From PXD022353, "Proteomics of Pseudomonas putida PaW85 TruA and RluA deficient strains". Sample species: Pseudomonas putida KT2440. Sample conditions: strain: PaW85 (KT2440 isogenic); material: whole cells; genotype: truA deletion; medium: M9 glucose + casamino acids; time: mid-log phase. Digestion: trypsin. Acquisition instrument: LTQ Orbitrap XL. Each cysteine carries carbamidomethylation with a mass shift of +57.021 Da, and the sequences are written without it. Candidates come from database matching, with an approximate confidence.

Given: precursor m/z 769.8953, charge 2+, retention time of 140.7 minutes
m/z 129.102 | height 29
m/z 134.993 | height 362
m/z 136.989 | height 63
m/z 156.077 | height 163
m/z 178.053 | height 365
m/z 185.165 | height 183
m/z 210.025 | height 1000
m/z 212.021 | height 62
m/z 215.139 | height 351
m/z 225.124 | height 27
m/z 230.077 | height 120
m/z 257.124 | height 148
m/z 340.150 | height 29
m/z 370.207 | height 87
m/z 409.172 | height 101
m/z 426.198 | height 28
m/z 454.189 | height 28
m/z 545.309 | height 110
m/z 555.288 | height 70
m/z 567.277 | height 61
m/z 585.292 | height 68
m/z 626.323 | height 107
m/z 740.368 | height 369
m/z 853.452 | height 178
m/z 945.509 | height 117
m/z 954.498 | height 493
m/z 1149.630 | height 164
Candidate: EIDNLTINAGQLTH
Posterior probability: 85%
Other possibilities: EIDNLTLNAGQLTH [15%]
The I/L forms fit the peaks equally well.
Modified residues: none
Calculated mass: 1537.7736 Da
Bond coverage: 8 of 13
Protein: Outer-membrane porin E (oprE, Q88R99)
Location: 161-174
Protein's organism: Pseudomonas putida
Assignments for the first candidate: {"y1 +H": 156.077, "y2 +T": 257.124, "y3 +L": 370.207, "y5 +GQ": 555.288, "y6 +A": 626.323, "y7 +N": 740.368, "y8 +I": 853.452, "y9 +T": 954.498, "b5": 585.292, "b2-H2O": 225.124, "b3-H2O": 340.150, "b4-H2O": 454.189, "b5-H2O": 567.277, "a2": 215.139, "int(DN)": 230.077}